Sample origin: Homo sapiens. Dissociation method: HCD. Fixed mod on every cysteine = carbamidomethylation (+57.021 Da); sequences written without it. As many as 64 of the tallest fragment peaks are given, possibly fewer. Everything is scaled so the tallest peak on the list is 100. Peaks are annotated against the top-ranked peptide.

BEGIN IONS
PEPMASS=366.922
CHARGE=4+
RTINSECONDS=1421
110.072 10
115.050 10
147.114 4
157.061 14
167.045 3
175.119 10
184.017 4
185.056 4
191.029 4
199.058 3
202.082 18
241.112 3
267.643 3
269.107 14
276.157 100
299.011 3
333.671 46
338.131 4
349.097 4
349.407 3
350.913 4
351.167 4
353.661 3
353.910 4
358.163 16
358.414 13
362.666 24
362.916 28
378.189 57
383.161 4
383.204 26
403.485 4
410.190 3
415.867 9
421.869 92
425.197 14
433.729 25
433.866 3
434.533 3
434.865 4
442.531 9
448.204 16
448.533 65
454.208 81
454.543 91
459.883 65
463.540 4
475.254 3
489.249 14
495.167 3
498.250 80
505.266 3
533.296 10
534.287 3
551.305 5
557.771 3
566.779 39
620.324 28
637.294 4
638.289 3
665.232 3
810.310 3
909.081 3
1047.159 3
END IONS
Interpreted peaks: y1 +R at 175.12; y4 +GYR at 551.31; y4^2+ at 276.16; y5^2+ +D at 333.67; y6^2+ +V at 383.20; y7^2+ +T at 433.73; y8^2+ +E at 498.25; y9^2+ +H at 566.78; y9^3+ at 378.19; y10^3+ +M at 421.87; y11^3+ +N at 459.88; b2 +SN at 202.08; y4-H2O at 533.30; y4-NH3^2+ at 267.64; y8-H2O^2+ at 489.25; y9-H2O^2+ at 557.77; b2-NH3 at 185.06; precursor-NH3^4+ at 362.67; int MH-CO at 241.11; int MH at 269.11; imm H at 110.07; precursor-NH3^4+ 13C at 362.92
Candidate: SNMHETVDGYRR
Match confidence: near certain, 99%
Elemental formula: C59H93N21O21S | Intensity explained: 59% | Bonds covered: 9 of 11 | From protein: Exocyst complex component 6 (EXOC6, Q8TAG9) | Position in protein: 322-333 | Precursor neutral mass: 1463.659 Da | Order not fixed by the main ion series: G9-R11